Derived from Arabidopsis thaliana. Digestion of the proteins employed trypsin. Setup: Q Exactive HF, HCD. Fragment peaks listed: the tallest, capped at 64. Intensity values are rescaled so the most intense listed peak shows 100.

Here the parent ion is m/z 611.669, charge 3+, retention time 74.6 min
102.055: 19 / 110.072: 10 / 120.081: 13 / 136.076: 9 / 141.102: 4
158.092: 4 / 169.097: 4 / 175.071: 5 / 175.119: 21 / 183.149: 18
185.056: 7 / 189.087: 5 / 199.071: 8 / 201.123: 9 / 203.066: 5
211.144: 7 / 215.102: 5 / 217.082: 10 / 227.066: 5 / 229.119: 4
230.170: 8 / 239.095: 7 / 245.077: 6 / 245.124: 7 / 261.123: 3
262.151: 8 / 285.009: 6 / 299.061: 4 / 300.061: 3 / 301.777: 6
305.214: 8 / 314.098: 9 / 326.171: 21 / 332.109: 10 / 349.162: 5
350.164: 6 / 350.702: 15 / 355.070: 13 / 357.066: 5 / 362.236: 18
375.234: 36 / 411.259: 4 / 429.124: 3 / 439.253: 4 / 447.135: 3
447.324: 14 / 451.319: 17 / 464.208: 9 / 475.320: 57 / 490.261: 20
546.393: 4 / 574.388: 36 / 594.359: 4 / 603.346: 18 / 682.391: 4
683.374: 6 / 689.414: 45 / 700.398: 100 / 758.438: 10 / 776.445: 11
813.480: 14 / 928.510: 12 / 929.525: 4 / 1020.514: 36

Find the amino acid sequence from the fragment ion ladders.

Taking the precursor at m/z 611.669 with its charge of 3+, we get a neutral mass of 1831.985 Da.

We read the y series from the C-terminus, starting from water plus a proton (19.018):
y1 175.119: +156.101 = R
y2 262.151: +87.032 = S
y3 375.234: +113.083 = L/I
y4 490.261: +115.027 = tentatively D
y5 603.346: +113.085 = L/I
y6 700.398: +97.052 = P
y7 813.480: +113.082 = L/I
y8 928.510: +115.030 = D
From the end of the y ladder to the whole peptide (MH+): 904.48 = an unread stretch

b series, N-terminal end first, starting from the mass of a proton (1.007):
b1 362.236: +361.229 = G with the terminal +304.21
b2 475.320: +113.084 = L/I
b3 574.388: +99.068 = V
b4 689.414: +115.026 = D
b5 776.445: +87.031 = S
b7 1020.514: +244.069 = a gap that fits D + E, or M(+15.99) + P (order open)

The complement of y 928.510 lies 129.04 from b 776.445: E

Reading, N- to C-terminus: [TMTpro]-GLVDSEDLPL[115.027 Da]LSR (unresolved stretches are given as masses). Mass does not tell L from I, so L stands for either.

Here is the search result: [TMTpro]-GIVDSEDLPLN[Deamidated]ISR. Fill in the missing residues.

N[Deamidated] accounts for the 115.027 gap (calc. 115.027).
The peptide's calculated mass is 1831.985 Da.

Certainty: almost certain
Labelled peaks:
m/z 175.119: y1+
m/z 262.151: y2+
m/z 375.234: y3+
m/z 490.261: y4+
m/z 603.346: y5+
m/z 700.398: y6+
m/z 350.702: y6++
m/z 813.480: y7+
m/z 928.510: y8+
m/z 362.236: b1+
m/z 475.320: b2+
m/z 574.388: b3+
m/z 689.414: b4+
m/z 776.445: b5+
m/z 1020.514: b7+
m/z 158.092: y1-NH3+
m/z 245.124: y2-NH3+
m/z 682.391: y6-H2O+
m/z 683.374: y6-NH3+
m/z 758.438: b5-H2O+
m/z 447.324: a2+
m/z 546.393: a3+
m/z 175.071: int(DS-CO)
m/z 183.149: int(LP-CO)
m/z 185.056: int(DS-H2O)
m/z 189.087: int(SE-CO)
m/z 199.071: int(SE-H2O)
m/z 201.123: int(IS)
m/z 203.066: int(DS)
m/z 211.144: int(LP)
m/z 215.102: int(VD)
m/z 217.082: int(SE)
m/z 227.066: int(ED-H2O)
m/z 229.119: int(DL)
m/z 245.077: int(ED)
m/z 314.098: int(DSE-H2O)
m/z 326.171: int(DLP)
m/z 332.109: int(DSE)
m/z 439.253: int(DLPL)
m/z 447.135: int(DSED)
m/z 102.055: immonium E
m/z 305.214: intact tag